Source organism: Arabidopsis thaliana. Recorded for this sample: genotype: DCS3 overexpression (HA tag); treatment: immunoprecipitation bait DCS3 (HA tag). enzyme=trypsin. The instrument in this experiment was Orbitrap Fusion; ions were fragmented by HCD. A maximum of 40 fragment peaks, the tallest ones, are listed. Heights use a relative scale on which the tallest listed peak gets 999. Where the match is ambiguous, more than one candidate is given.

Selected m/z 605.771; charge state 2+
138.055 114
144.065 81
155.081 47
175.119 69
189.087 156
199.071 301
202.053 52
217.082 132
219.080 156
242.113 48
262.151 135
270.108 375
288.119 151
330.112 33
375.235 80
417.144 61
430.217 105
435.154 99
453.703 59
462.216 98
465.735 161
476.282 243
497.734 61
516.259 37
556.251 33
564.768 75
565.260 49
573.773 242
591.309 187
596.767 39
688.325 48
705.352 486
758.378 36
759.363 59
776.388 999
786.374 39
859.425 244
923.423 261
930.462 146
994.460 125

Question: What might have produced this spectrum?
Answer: {"DTAM(+15.99)ANDTLSR": "very strong, 99%"}

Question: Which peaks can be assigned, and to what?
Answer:
- y1, 175.119
- y2, 262.151
- y3, 375.235
- y4, 476.282
- y5, 591.309
- y6, 705.352
- y7, 776.388
- y8, 923.423
- y8(2+), 462.216
- y9, 994.460
- y9(2+), 497.734
- b2, 217.082
- b3, 288.119
- b4, 435.154
- y6-NH3, 688.325
- y7-H2O, 758.378
- y7-NH3, 759.363
- y8-CH4SO, 859.425
- y8-CH4SO(2+), 430.217
- y8-NH3(2+), 453.703
- y9-CH4SO, 930.462
- y9-CH4SO(2+), 465.735
- b2-H2O, 199.071
- b3-H2O, 270.108
- b4-H2O, 417.144
- a2, 189.087
- parent-CH4SO(2+), 573.773
- parent-H2O(2+), 596.767
- int AM(+15.99), 219.080

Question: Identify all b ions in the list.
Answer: b2, b3 and b4.

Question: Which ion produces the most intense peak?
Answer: That peak, m/z 776.388, is y7: the last 7 residues (ANDTLSR), charge 1+.